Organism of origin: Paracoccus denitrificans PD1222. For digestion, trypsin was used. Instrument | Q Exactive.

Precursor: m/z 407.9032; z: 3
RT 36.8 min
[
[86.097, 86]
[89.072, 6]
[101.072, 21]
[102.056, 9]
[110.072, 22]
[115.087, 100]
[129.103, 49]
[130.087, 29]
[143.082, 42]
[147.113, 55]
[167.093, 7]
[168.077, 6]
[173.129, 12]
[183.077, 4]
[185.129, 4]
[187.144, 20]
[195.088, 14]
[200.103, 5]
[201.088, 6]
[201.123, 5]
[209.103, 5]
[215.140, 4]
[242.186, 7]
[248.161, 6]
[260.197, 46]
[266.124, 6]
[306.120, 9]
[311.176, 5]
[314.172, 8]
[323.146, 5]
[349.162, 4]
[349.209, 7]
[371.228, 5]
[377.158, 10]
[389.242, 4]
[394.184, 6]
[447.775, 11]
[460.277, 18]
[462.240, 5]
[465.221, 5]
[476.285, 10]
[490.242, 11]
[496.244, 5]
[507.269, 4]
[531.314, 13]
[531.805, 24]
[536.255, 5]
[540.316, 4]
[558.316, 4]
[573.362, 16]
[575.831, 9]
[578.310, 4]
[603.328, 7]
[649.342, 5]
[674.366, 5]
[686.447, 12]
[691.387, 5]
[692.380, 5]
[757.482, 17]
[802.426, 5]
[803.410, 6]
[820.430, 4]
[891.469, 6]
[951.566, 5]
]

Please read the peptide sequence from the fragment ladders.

Precursor m/z = 407.9032, charge = 3+, neutral mass = 1220.688 Da.

From the C-terminus, the y series, with water plus one proton (19.018) as its origin:
y1 147.113: +128.095 = K
y2 260.197: +113.084 = L/I
y3 389.242: +129.045 = E
y4 460.277: +71.035 = A
y5 573.362: +113.085 = L/I
y6 686.447: +113.085 = L/I
y7 757.482: +71.035 = A
y9 951.566: +194.084 = possibly G + H
Between the last y ion and the whole peptide (MH+): 270.13 = possibly N + R

b series (read from the N-terminus; start 1.007, a proton):
b2 143.082: +142.075 = a mass that would fit A + A
b? 465.221: +322.139 = an unassigned stretch
b? 536.255: +71.034 = A
b? 649.342: +113.087 = L/I

Joining the ladders at b 143.082 and y 951.566: 128.05 = Q

Partial sequence: [142.075]Q[194.084]ALLAELK. Leu and Ile weigh the same, so both are written L.

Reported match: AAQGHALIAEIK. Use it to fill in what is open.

142.075: AA, 142.074 by calculation
194.084: GH, 194.080 by calculation
The whole peptide comes to 1220.688 Da, against 1220.688 measured.

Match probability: 0.99
Peak labels: 147.113: y1 | 260.197: y2 | 389.242: y3 | 460.277: y4 | 573.362: y5 | 686.447: y6 | 757.482: y7 | 447.775: y8^2+ | 951.566: y9 | 476.285: y9^2+ | 540.316: y10^2+ | 575.831: y11^2+ | 143.082: b2 | 465.221: b5 | 536.255: b6 | 649.342: b7 | 129.103: y1-H2O | 130.087: y1-NH3 | 242.186: y2-H2O | 371.228: y3-H2O | 531.314: y10-H2O^2+ | 531.805: y10-NH3^2+ | 115.087: a2 | 167.093: int. GH-CO | 183.077: int. AE-H2O | 185.129: int. AL | 195.088: int. GH | 200.103: int. AQ | 201.088: int. AE | 209.103: int. HA | 266.124: int. GHA | 314.172: int. IAE | 323.146: int. QGH | 394.184: int. AQGH | 86.097: L/I immonium | 101.072: Q immonium | 102.056: E immonium | 110.072: H immonium